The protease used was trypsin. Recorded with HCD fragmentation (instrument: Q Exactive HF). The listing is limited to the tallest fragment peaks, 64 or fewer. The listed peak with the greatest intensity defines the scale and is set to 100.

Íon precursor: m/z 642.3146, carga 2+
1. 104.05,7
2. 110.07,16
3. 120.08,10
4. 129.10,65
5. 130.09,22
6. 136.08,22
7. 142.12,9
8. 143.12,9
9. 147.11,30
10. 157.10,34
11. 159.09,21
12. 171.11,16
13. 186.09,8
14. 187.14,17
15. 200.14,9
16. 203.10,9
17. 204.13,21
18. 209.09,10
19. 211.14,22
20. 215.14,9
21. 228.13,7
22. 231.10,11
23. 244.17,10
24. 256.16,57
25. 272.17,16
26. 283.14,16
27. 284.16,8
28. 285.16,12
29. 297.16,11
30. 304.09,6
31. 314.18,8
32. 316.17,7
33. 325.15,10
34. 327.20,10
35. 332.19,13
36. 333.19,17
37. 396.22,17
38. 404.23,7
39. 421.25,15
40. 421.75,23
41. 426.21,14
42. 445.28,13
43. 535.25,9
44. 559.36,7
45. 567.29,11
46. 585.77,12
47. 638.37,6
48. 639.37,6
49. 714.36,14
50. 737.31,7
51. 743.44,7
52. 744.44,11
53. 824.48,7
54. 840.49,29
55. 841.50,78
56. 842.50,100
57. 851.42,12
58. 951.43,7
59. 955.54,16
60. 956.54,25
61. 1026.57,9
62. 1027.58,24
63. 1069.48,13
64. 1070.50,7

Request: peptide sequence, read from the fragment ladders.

The neutral mass calculated from the precursor m/z 642.3146 and charge 2+ is 1282.615 Da.

y ions: C-terminus first, starting mass water plus a proton (19.018):
y1 147.11: +128.09 = K
y2 333.19: +186.08 = W
y3 404.23: +71.04 = A
y4 567.29: +163.06 = Y
y5 714.36: +147.07 = F
y6 851.42: +137.06 = H
y8 1069.48: +218.06 = a mass that would fit A + M(+15.99), or M + S
Remainder from the last y ion to MH+: 214.14 = a mass that would fit L/I + T

b ions: N-terminus first, starting mass one proton (1.007):
b2 215.14: +214.13 = a mass that would fit L/I + T
b? 951.43: +736.29 = an unresolved gap
Delta mass, final b ion to full peptide (MH+ minus water): 314.18 = a mass that would fit K + W

These steps get as far as [214.13][218.06]HFYAWK, leaving the gaps open.

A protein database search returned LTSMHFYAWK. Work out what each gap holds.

Gap 214.13 -> LT (214.132)
Gap 218.06 -> SM (218.073)
Total: 1282.617 Da calculated, 1282.615 Da from the precursor.

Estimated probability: 99%
Peak identities: imm M 104.05, imm H 110.07, imm F 120.08, y1-H2O 129.10, y1-NH3 130.09, imm Y 136.08, y1 147.11, imm W 159.09, a2 187.14, b2 215.14, b3-H2O 284.16, y2-NH3 316.17, y2 333.19, y3 404.23, y6^2 426.21, y8^2 535.25, y4 567.29, y9^2 585.77, y5 714.36, y6 851.42, b8 951.43, y8 1069.48
Probable second peptide in the scan: GVVANPGQLLQGK/2 at m/z 640.87, with b2 157.10, y2 204.13, b3 256.16, b4 327.20, y3 332.19, y4 445.28, y7 743.44, y8 840.49